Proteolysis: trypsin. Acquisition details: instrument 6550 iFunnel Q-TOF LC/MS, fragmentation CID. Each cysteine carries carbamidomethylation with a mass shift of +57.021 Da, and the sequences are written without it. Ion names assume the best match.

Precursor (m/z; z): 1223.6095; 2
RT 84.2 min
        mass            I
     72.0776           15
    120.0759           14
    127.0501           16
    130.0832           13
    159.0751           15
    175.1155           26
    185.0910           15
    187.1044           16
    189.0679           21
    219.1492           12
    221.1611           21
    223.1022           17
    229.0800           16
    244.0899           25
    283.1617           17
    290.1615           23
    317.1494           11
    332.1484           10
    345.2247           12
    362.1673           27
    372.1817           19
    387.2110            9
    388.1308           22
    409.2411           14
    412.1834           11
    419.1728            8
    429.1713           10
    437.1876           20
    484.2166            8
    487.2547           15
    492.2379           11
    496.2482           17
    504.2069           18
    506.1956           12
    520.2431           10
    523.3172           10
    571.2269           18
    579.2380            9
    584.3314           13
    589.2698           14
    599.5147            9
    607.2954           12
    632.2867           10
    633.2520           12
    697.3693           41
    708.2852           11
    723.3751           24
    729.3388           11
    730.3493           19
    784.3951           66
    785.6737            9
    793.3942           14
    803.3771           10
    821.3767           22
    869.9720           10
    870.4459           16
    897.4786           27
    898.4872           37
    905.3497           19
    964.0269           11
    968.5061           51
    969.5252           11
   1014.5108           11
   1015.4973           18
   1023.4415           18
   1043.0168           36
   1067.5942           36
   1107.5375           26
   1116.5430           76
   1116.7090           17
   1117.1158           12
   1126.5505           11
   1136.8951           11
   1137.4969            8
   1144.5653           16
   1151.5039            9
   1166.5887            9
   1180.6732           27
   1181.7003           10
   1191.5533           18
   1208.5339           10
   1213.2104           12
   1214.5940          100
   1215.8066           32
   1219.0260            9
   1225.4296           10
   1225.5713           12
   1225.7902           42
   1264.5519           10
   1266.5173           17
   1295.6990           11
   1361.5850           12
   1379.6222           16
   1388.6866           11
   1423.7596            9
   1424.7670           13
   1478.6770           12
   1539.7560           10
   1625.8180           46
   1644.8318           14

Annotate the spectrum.
175.1155 [y(1) +R]; 345.2247 [y(3) +LG]; 697.3693 [y(7)]; 784.3951 [y(8) +S]; 897.4786 [y(9) +L]; 1067.5942 [y(11) +VA]; 1180.6732 [y(12) +I]; 1295.6990 [y(13) +D]; 1423.7596 [y(14) +Q]; 1625.8180 [y(16) +SD]; 869.9720 [y(17)²⁺ +L]; 1014.5108 [y(20)²⁺ +TMG]; 1043.0168 [y(21)²⁺ +G]; 1116.5430 [y(22)²⁺ +F]; 362.1673 [b(3) +DVF]; 520.2431 [b(5) +GT]; 821.3767 [b(8) +MGL]; 1023.4415 [b(10) +SD]; 1151.5039 [b(11) +Q]; 1266.5173 [b(12) +D]; 1379.6222 [b(13) +I]; 1478.6770 [b(14) +V]; 1107.5375 [y(22)-H2O²⁺]; 803.3771 [b(8)-H2O]; 1361.5850 [b(13)-H2O]; 187.1044 [a(2)]; 1214.5940 [prec-H2O²⁺]; 1424.7670 [y(14)+i]

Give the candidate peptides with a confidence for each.
DVFGTMGLSDQDIVALSGGHTLGR
Confidence in the match: secure, 99%

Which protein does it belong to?
L-ascorbate peroxidase (APX, A0A2P1EDR3), residues 143 to 166 (shared; other genes: 1).

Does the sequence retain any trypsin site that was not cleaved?
Count: 0.

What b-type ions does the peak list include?
b3, b5, b8, b10, b11, b12, b13 and b14.

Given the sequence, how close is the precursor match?
From the calculated m/z, 1223.6052, an error of +3.5 ppm follows.